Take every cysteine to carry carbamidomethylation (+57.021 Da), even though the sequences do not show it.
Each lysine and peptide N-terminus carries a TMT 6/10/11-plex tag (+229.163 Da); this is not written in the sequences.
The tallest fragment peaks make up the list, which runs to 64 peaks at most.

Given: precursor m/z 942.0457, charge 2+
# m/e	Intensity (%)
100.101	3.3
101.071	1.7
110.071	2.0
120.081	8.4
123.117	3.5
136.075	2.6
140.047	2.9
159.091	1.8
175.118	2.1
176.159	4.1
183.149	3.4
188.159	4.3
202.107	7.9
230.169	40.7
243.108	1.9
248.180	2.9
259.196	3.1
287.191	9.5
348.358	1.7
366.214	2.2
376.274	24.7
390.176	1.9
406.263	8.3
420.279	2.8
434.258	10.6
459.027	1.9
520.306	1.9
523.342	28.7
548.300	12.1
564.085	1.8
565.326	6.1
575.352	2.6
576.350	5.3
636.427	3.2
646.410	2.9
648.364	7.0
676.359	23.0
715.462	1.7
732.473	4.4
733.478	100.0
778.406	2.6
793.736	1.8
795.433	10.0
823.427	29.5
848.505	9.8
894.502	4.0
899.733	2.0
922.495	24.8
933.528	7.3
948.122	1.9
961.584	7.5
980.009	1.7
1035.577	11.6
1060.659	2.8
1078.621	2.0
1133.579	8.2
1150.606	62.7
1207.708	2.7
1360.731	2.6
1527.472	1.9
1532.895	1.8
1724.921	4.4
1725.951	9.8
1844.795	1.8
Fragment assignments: {"y4+": 733.48, "b8+": 1150.61, "tag ion": 230.17, "b5+": 823.43, "y2+": 523.34, "b6+": 922.50, "y1+": 376.27, "b4+": 676.36, "b3+": 548.30, "b7+": 1035.58, "b2+": 434.26, "a5+": 795.43, "y5+": 848.51, "b1+": 287.19, "imm(F)": 120.08, "a2+": 406.26, "b8-NH3+": 1133.58, "y6+": 961.58, "p-NH3++": 933.53, "a4+": 648.36, "a6+": 894.50, "y3+": 636.43, "a1+": 259.20, "y7+": 1060.66, "b10+": 1360.73, "internal NQ": 243.11, "internal FNQ": 390.18, "a3+": 520.31, "imm(Q)": 101.07}
Candidates, best first:
  GFNQFVLDPIFK, firm, 99%
PTMs: only the fixed ones
Chemical formula: C86[13C]8H141N17[15N]2O21
Precursor mass error: +0.5 ppm
Backbone bonds with an ion: 11 of 11
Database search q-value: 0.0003
Taxon: Nematostella vectensis
Neutral mass: 1882.077 Da

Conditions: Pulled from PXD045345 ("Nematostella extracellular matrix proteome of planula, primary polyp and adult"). Derived from Nematostella vectensis. Experimental condition: material: decellularized mesoglea (extracellular matrix). Protease used: trypsin. Acquired on Q Exactive.